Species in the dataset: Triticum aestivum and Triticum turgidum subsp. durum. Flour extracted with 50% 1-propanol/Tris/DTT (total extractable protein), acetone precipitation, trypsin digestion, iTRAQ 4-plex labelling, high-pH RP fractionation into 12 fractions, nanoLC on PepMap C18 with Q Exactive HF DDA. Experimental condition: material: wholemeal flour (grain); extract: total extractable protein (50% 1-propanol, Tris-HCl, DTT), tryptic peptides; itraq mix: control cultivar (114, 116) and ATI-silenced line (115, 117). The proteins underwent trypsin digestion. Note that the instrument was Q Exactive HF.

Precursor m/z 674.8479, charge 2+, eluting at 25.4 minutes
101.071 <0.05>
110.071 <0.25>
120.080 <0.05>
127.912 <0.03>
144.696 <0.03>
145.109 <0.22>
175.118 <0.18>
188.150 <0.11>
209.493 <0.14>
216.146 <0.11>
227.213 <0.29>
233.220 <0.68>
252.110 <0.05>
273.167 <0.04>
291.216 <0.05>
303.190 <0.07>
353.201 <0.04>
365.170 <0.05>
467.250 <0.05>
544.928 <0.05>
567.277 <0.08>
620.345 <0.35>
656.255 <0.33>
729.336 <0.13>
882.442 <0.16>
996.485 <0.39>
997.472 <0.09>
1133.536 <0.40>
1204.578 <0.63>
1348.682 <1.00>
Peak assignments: Q immonium 101.071, H immonium 110.071, F immonium 120.080, whole tag 145.109, y1 175.118, a1 188.150, b1 216.146, b2 353.201, b5(2+) 365.170, b3 467.250, y9(2+) 567.277, y5 620.345, b5 729.336, y7 882.442, y8 996.485, y9 1133.536, prec 1348.682
Top hit: (itraq4)-AHNFDVQAFR
Assignment confidence: high, 99%
Mods: an iTRAQ 4-plex tag on the N-terminus
Molecular formula: C58[13C]3H89N18[15N]O16
Share of listed intensity explained: 59%
Bonds covered: 5 of 9
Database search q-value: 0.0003
Observed mass: 1347.681 Da